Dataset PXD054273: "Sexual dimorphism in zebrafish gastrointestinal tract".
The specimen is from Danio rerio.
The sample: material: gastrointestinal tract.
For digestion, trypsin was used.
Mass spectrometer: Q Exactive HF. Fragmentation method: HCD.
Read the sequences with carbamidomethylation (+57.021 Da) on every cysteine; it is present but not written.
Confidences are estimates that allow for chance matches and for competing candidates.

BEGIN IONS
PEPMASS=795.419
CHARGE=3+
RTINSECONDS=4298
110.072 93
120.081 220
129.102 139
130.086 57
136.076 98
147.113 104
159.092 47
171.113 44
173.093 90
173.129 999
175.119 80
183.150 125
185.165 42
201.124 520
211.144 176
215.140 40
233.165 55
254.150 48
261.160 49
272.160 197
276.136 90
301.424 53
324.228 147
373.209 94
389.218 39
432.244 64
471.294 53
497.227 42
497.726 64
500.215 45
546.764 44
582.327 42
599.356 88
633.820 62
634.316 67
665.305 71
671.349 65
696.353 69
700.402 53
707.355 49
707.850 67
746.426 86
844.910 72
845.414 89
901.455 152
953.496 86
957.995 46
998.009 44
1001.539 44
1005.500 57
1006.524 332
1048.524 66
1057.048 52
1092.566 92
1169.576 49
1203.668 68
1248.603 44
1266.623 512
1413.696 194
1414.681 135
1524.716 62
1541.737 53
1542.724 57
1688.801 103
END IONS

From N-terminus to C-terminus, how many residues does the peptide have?
Residue count: 21.

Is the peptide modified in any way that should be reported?
None to report.

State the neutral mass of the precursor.
Neutral mass: 2383.235 Da; formula: (m/z − 1.00728) × 3.

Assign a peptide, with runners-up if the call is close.
TVATPLLFQFPTDEKTYGIDK
Confidence in the match: 99%

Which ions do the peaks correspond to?
173.129 is a2, 201.124 is b2, 1266.623 is y11, 1006.524 is y17^2+, 120.081 is F immonium, 272.160 is b3, 1413.696 is y12, 211.144 is PL internal, 901.455 is y15^2+, 324.228 is PLL internal, 129.102 is y1-18, 183.150 is PL-28 internal, 147.113 is y1, 1688.801 is y14, 136.076 is Y immonium, 373.209 is b4, 1092.566 is y19^2+, 276.136 is FQ internal, 173.093 is AT internal, 845.414 is y14^2+ isotope, 599.356 is PLLFQ internal, 746.426 is PLLFQF internal, 953.496 is y8, 844.910 is y14^2+, 696.353 is y6, 707.850 is y12^2+ isotope, 1048.524 is y18-17^2+, 432.244 is y4, 633.820 is y11^2+, 1524.716 is y13-17, 130.086 is y1-17, 233.165 is LF-28 internal, 471.294 is PLLF internal, 1541.737 is y13, 1057.048 is y18^2+, 707.355 is y12^2+, 261.160 is LF internal, 1169.576 is y10, 254.150 is b3-18, 957.995 is y16^2+, 171.113 is VA internal, 998.009 is y17-17^2+, 1248.603 is y11-18, 389.218 is LFQ internal

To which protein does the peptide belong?
Lysosomal alpha-glucosidase isoform X1 (gaa2, A0A8M3AXU8), residues 754 to 774.

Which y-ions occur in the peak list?
y1, y4, y6, y8, y10, y11, y12, y13, y14, y15, y16, y17, y18 and y19.

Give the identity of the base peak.
What appears at m/z 173.129 is a2, namely the first 2 residues (TV), charge 1+, minus CO.

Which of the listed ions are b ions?
b2, b3 and b4.